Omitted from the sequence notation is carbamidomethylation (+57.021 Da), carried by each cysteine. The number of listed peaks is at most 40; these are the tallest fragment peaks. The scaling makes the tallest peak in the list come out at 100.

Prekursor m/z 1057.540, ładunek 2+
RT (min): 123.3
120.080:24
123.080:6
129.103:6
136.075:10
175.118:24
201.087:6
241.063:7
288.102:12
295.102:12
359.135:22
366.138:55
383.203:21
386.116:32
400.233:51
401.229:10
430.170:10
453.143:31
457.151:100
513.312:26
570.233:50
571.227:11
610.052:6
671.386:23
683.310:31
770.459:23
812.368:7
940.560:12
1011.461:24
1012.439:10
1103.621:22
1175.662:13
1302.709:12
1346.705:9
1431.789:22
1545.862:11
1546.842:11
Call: [Gln->pyro-Glu]-QNCALLEQAYAVVSALPQR
P(correct): 99%
Alternative assignments: none found
PTMs: cyclisation to pyroglutamate on the N-terminus; Monoisotopic mass: 2113.0626 Da; Intensity explained: 61%; Order not shown by the fragments: Q1-C3, Q8-A9, A11-V12, S14-A15, P17-Q18
Fragment assignments: 457.151 -> b4+, 400.233 -> y3+, 570.233 -> b5+, 386.116 -> b3+, 683.310 -> b6+, 513.312 -> y4+, 175.118 -> y1+, 1011.461 -> b9+, 770.459 -> y7+, 671.386 -> y6+, 1103.621 -> y10+, 383.203 -> y3-NH3+, 940.560 -> y9+, 1302.709 -> y12+, 136.075 -> immonium Y, 812.368 -> b7+

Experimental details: The sample derives from Rattus norvegicus. Sample conditions: material: neonatal cardiomyocyte and sympathetic neuron co-culture cells; treatment: co-culture with sympathetic stellate neurons. Protease for the digest: trypsin. MS used: Q Exactive.